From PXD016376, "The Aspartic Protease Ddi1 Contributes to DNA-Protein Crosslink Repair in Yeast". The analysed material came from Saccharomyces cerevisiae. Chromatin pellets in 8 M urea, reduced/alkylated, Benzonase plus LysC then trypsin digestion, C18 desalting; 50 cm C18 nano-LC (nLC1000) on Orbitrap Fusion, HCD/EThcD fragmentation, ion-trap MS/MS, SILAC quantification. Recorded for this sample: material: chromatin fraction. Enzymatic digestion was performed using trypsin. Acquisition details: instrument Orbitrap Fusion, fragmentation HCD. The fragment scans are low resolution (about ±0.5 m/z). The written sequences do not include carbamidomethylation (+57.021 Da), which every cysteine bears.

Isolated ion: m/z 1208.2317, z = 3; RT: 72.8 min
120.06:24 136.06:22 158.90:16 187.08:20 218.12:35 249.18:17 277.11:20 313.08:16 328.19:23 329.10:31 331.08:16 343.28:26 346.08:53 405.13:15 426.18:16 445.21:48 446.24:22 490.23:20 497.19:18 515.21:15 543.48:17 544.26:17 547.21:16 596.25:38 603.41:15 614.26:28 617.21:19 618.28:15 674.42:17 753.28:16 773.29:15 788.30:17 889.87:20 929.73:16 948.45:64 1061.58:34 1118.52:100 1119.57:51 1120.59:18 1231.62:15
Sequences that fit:
1) ATGATLVSSMSNLEGEETFESSYLGLCDEVVQAK, 90%
Modifications: only the fixed ones
Elemental formula: C153H244N38O59S2
Error: +0.8 ppm
Intensity explained: 64%
Backbone bonds with an ion: 11 of 33
Protein: T-complex protein 1 subunit alpha (TCP1, P12612)
Organism: Saccharomyces cerevisiae
Neutral mass: 3621.673 Da
Assignments:
120.06 24 F immonium
136.06 22 Y immonium
158.90 16 ?
187.08 20 ?
218.12 35 y(2)
249.18 17 ?
277.11 20 ?
313.08 16 ?
328.19 23 y(3)-18
329.10 31 y(3)-17
331.08 16 ?
343.28 26 ?
346.08 53 y(3)
405.13 15 ?
426.18 16 ?
445.21 48 y(4)
446.24 22 ?
490.23 20 ?
497.19 18 b(6)-18
515.21 15 b(6)
543.48 17 ?
544.26 17 y(5)
547.21 16 ?
596.25 38 b(7)-18
603.41 15 ?
614.26 28 b(7)
617.21 19 ?
618.28 15 ?
674.42 17 ?
753.28 16 ?
773.29 15 ?
788.30 17 y(7) or b(9)
889.87 20 b(18)^2
929.73 16 ?
948.45 64 y(8)
1061.58 34 y(9)
1118.52 100 y(10)
1119.57 51 y(10)+i
1120.59 18 ?
1231.62 15 y(11)